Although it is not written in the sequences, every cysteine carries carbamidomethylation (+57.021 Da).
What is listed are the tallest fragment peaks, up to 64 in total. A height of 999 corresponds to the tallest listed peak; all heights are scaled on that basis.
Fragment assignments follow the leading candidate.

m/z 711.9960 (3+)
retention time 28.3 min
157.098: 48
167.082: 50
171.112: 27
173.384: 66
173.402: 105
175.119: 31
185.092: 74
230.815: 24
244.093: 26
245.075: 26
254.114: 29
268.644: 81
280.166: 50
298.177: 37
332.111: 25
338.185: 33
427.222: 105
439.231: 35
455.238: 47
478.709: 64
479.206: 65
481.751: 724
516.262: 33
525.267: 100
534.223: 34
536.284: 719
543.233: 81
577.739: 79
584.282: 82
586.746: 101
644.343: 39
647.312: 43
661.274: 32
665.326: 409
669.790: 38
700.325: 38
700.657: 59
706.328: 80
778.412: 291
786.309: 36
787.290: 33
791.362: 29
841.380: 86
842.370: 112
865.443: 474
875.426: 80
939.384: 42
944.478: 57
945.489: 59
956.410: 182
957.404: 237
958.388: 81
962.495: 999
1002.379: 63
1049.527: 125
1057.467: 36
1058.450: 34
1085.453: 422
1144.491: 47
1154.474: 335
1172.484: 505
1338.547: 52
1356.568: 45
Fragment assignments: {"y1": 175.119, "y2": 338.185, "y3": 439.231, "y4": 536.284, "y4^2": 268.644, "y5": 665.326, "y6": 778.412, "y7": 865.443, "y8": 962.495, "y8^2": 481.751, "y9": 1049.527, "y9^2": 525.267, "b2": 171.112, "b4": 455.238, "b5": 584.282, "b7": 842.370, "b8": 957.404, "b8^2": 479.206, "b9": 1085.453, "b9^2": 543.233, "b10": 1172.484, "b10^2": 586.746, "b12": 1356.568, "y5-H2O": 647.312, "y8-H2O": 944.478, "y9-H2O^2": 516.262, "b8-H2O": 939.384, "b9-H2O^2": 534.223, "b10-H2O": 1154.474, "b10-H2O^2": 577.739, "b12-H2O": 1338.547, "b12-H2O^2": 669.790, "a10": 1144.491, "precursor-NH3^3": 706.328, "int. SP-CO": 157.098, "int. SP-H2O": 167.082, "int. SP": 185.092, "int. DQ": 244.093, "int. ED": 245.075, "int. PSL-H2O": 280.166, "int. PSL": 298.177, "int. PSLE": 427.222, "y8-H2O M+1": 945.489}
Best match: AVFHEQ(deam)EDQSPSLEPTYR
Certainty: 85%
Could also be: AVFHEQEDQ(deam)SPSLEPTYR [10%]
Localization is not certain.
Modified residues: deamidation on Q6; Elemental formula: C93H136N24O34; Mass error: +0.5 ppm; Organism: Ferrimicrobium acidiphilum

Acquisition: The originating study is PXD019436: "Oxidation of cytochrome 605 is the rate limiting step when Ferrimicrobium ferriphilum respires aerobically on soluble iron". The analysed material came from Ferrimicrobium acidiphilum DSM 19497. Recorded for this sample: run type: fraction series; strain: DSM 19497; material: cells; fraction: basic reverse phase fraction 04. Protein digestion was performed with trypsin. The peptide ions were fragmented by HCD; the mass spectrometer was Orbitrap Fusion.